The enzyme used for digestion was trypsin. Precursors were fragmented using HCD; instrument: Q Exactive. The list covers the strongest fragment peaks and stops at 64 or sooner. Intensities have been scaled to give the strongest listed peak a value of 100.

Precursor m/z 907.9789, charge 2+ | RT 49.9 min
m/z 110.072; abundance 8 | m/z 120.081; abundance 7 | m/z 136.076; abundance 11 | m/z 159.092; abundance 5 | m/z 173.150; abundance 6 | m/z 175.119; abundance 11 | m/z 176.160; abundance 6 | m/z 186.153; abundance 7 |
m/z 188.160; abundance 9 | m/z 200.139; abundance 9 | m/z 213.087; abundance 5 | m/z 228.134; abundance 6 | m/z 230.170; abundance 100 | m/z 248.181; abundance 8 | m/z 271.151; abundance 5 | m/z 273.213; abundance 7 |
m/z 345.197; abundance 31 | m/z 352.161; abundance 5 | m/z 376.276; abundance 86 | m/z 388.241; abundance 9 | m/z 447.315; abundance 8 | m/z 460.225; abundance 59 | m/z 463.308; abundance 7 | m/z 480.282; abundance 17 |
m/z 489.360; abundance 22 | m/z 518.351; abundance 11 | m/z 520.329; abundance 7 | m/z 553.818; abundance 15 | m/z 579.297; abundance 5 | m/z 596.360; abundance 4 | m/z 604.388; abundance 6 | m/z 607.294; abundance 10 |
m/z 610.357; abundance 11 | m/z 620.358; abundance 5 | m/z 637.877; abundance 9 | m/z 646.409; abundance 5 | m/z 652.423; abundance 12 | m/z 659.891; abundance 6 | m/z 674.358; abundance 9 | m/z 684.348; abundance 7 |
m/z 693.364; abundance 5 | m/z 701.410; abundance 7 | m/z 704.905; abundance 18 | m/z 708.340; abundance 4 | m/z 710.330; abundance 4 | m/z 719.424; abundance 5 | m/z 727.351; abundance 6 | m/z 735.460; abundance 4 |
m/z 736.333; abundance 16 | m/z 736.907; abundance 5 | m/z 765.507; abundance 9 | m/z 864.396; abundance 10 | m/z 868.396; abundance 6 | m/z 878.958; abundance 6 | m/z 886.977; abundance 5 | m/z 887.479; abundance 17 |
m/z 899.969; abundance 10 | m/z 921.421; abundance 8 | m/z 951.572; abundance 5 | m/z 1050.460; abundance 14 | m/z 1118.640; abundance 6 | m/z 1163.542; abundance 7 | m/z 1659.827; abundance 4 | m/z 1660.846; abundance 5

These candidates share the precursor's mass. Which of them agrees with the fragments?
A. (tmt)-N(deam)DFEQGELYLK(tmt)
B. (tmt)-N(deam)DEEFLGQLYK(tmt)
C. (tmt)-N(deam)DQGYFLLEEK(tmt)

A, namely (tmt)-N(deam)DFEQGELYLK(tmt). Count of matched b and y ions: 13 for A, 5 for B and 3 for C.

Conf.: 0.90
Fragment matches:
120.081: imm F
136.076: imm Y
230.170: tag ion
345.197: b(1)
376.276: y(1)
460.225: b(2)
489.360: y(2)
579.297: a(3)
607.294: b(3)
652.423: y(3)
708.340: a(4)
736.333: b(4)
765.507: y(4)
864.396: b(5)
921.421: b(6)
951.572: y(6)
1050.460: b(7)
1163.542: b(8)